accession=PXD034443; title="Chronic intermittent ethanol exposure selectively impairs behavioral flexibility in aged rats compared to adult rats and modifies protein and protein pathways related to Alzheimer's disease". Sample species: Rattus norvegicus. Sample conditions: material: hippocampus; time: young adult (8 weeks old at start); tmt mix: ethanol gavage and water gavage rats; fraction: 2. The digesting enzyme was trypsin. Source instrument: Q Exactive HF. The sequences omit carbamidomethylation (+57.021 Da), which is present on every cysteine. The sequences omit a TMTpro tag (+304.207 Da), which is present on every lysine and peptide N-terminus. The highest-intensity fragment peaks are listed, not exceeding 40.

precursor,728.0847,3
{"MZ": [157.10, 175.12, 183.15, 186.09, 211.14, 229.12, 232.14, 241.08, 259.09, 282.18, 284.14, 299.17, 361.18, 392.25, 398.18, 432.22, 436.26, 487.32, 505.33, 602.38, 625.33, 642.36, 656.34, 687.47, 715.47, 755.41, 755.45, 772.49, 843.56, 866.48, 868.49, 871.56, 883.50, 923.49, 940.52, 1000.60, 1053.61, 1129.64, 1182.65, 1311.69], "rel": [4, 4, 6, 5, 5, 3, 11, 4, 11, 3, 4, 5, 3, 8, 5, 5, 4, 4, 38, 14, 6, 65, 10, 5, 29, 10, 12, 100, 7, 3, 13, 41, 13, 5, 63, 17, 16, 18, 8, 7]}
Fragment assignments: 157.10 internal GV | 175.12 y1 | 183.15 internal LP-CO | 186.09 internal GQ | 211.14 internal LP | 229.12 internal VE | 232.14 y2 | 241.08 internal EE-H2O | 259.09 internal EE | 282.18 internal PLA | 299.17 internal LGQ | 361.18 y3 | 392.25 b1 | 432.22 y4 | 487.32 b2-H2O | 505.33 b2 | 602.38 b3 | 625.33 y6-NH3 | 642.36 y6 | 687.47 a4 | 715.47 b4 | 755.45 y7 | 772.49 b5 | 843.56 a6 | 866.48 y8-NH3 | 871.56 b6 | 883.50 y8 | 923.49 y9-NH3 | 940.52 y9 | 1000.60 b7 | 1053.61 y10 | 1129.64 b8 | 1182.65 y11 | 1311.69 y12
Peptide candidates:
1) SLPLGVEELGQLPLAEGR, 99%
Mods: only the fixed ones
Calculated mass: 2181.2330 Da
Explained intensity: 92%
Bond coverage: 16 of 17
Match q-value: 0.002
From protein: Regulator of G-protein signaling 14 (Rgs14, O08773)
Position in protein: 218-235
Precursor neutral mass: 2181.232 Da